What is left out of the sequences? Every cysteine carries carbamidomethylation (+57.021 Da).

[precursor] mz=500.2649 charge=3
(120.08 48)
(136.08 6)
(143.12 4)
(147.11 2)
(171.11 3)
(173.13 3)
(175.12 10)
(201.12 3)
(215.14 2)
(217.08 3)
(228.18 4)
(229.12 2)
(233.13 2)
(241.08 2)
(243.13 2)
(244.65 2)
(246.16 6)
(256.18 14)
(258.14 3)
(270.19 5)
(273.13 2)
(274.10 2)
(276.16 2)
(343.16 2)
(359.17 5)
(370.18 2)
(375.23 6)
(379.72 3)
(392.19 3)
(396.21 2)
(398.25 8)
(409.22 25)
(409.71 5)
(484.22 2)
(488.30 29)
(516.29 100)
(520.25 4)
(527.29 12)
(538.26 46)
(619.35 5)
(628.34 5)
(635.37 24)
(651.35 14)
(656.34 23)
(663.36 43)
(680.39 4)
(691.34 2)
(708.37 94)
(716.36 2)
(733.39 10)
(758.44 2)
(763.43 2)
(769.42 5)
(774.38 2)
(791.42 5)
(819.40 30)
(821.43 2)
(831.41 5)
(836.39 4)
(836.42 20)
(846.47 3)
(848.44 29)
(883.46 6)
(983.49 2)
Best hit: RVPYFQGLEYAR 99%
Modified residues: none
Chemical formula: C70H103N19O18
Calculated monoisotopic mass: 1497.7728 Da
Precursor mass error: +0.0 ppm
Explained intensity: 80%
Cleavages seen: 9 of 11
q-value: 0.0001
Source protein: Acylamino-acid-releasing enzyme (LOC113492196, A0A7E5VAP2)
Residues: 658-669
Species: Trichoplusia ni
Observed mass: 1497.773 Da
Peak annotations:
(120.08 48) [b2-NH3++]
(136.08 6) [immonium Y]
(143.12 4) [GL-CO internal]
(147.11 2) [none]
(171.11 3) [GL internal]
(173.13 3) [none]
(175.12 10) [y1]
(201.12 3) [none]
(215.14 2) [LE-CO internal]
(217.08 3) [none]
(228.18 4) [a2]
(229.12 2) [none]
(233.13 2) [none]
(241.08 2) [none]
(243.13 2) [LE internal]
(244.65 2) [none]
(246.16 6) [y2]
(256.18 14) [b2]
(258.14 3) [none]
(270.19 5) [none]
(273.13 2) [none]
(274.10 2) [none]
(276.16 2) [none]
(343.16 2) [none]
(359.17 5) [none]
(370.18 2) [none]
(375.23 6) [none]
(379.72 3) [none]
(392.19 3) [y3-NH3]
(396.21 2) [b6++]
(398.25 8) [none]
(409.22 25) [y3]
(409.71 5) [y7-H2O++]
(484.22 2) [none]
(488.30 29) [a4]
(516.29 100) [b4]
(520.25 4) [y4-H2O]
(527.29 12) [none]
(538.26 46) [y4]
(619.35 5) [none]
(628.34 5) [none]
(635.37 24) [a5]
(651.35 14) [y5]
(656.34 23) [none]
(663.36 43) [b5]
(680.39 4) [none]
(691.34 2) [y6-NH3]
(708.37 94) [y6]
(716.36 2) [none]
(733.39 10) [none]
(758.44 2) [none]
(763.43 2) [none]
(769.42 5) [none]
(774.38 2) [none]
(791.42 5) [b6]
(819.40 30) [y7-NH3]
(821.43 2) [none]
(831.41 5) [b7-NH3]
(836.39 4) [none]
(836.42 20) [y7]
(846.47 3) [none]
(848.44 29) [b7]
(883.46 6) [none]
(983.49 2) [y8]

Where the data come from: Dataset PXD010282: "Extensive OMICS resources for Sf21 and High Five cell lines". Species in the dataset: Spodoptera frugiperda and Trichoplusia ni. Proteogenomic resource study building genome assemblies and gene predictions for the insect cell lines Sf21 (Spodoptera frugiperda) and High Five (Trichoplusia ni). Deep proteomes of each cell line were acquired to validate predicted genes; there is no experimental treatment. Recorded for this sample: strain: High Five; material: cells; extract: tryptic peptides, high pH reversed-phase prefractionated; method: MaxQuant Andromeda peak list, HCD FTMS. Proteolytic enzyme: trypsin. Charge deconvolution was applied to those fragments whose charge was readable.